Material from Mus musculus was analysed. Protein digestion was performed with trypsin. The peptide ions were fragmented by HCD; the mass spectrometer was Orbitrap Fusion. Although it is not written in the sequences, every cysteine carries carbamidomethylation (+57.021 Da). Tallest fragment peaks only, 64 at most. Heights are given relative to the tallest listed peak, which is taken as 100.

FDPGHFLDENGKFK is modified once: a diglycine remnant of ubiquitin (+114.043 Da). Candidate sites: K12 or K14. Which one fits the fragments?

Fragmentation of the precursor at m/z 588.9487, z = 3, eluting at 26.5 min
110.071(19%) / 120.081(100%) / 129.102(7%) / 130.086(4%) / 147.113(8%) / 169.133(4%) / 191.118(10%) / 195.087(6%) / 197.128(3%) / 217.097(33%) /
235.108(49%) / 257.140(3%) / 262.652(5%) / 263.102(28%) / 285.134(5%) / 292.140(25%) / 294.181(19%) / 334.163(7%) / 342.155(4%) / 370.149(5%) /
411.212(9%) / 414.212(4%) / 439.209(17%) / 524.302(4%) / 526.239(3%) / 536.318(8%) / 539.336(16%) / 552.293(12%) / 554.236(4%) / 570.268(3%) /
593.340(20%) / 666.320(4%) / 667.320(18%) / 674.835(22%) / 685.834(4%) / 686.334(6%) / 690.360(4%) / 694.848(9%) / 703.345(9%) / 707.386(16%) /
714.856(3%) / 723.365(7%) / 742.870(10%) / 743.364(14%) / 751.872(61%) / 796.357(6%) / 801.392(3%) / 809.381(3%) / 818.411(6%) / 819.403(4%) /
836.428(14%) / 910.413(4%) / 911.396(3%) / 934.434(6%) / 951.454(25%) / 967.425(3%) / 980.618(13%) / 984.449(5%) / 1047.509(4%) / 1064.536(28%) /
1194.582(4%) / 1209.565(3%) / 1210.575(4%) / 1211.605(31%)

There is a fit between y1 at 147.113 and y2 at 294.181 and K12, and none between y1 at 147.113 and y2 at 294.181 and K14. Site = K12; peptide = FDPGHFLDENGK[GG]FK.

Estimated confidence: very strong
Fragment annotation: {"110.071": "imm(H)", "120.081": "imm(F)", "129.102": "y1-H2O", "130.086": "y1-NH3", "147.113": "y1", "195.087": "GH internal", "235.108": "a2", "257.140": "HF-CO internal", "263.102": "b2", "285.134": "HF internal", "292.140": "PGH internal", "294.181": "y2", "342.155": "GHF internal", "414.212": "NGK[GG] internal", "439.209": "PGHF internal", "526.239": "a5", "536.318": "y3", "552.293": "PGHFL internal", "554.236": "b5", "593.340": "y4", "666.320": "y10-NH3^2", "667.320": "PGHFLD internal", "674.835": "y10^2", "690.360": "y5-NH3", "703.345": "y11^2", "707.386": "y5", "742.870": "y12-H2O^2", "743.364": "y12-NH3^2", "751.872": "y12^2", "809.381": "y13^2", "818.411": "y6-H2O", "819.403": "y6-NH3", "836.428": "y6", "911.396": "b8-H2O", "934.434": "y7-NH3", "951.454": "y7", "1047.509": "y8-NH3", "1064.536": "y8", "1194.582": "y9-NH3", "1211.605": "y9"}